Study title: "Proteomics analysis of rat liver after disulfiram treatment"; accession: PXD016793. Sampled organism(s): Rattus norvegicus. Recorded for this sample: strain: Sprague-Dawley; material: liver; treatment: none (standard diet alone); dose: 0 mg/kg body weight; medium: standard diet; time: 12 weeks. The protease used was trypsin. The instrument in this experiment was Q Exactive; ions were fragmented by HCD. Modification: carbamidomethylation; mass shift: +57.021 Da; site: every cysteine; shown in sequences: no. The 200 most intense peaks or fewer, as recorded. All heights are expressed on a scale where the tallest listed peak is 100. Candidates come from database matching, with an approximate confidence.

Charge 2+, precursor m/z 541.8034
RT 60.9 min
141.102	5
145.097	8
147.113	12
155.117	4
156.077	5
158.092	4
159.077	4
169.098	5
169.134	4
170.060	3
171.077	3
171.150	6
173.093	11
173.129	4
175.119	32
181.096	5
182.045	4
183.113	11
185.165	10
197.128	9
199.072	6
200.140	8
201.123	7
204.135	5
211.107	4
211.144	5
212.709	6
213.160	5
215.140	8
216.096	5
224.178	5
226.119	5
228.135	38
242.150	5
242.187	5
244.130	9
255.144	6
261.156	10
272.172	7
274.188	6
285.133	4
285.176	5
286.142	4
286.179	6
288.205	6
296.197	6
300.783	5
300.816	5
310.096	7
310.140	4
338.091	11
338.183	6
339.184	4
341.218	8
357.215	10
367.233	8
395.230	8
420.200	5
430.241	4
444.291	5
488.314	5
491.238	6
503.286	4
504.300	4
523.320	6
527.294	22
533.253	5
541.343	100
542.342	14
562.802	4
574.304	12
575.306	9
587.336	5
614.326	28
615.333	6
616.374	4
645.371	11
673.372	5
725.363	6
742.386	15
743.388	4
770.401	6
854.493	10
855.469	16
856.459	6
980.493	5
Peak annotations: y(1)-17 = 158.092 | y(1) = 175.119 | a(2) = 200.140 | b(2)-17 = 211.107 | b(2) = 228.135 | y(2)-17 = 255.144 | y(2) = 272.172 | b(3) = 341.218 | y(4) = 430.241 | y(5) = 527.294 | y(6) = 614.326 | y(6)+i = 615.333 | y(7)-17 = 725.363 | y(7) = 742.386 | y(7)+i = 743.388 | y(8) = 855.469
Likeliest peptide: LNLQSPGTPR - 99%
Mods: none
Theoretical neutral mass: 1081.5880 Da
Explained intensity: 28%
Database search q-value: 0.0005
From protein: DIS3-like exonuclease 2 (Dis3l2, A0A0G2K6W6)
Protein positions: 8-17
Measured neutral mass: 1081.592 Da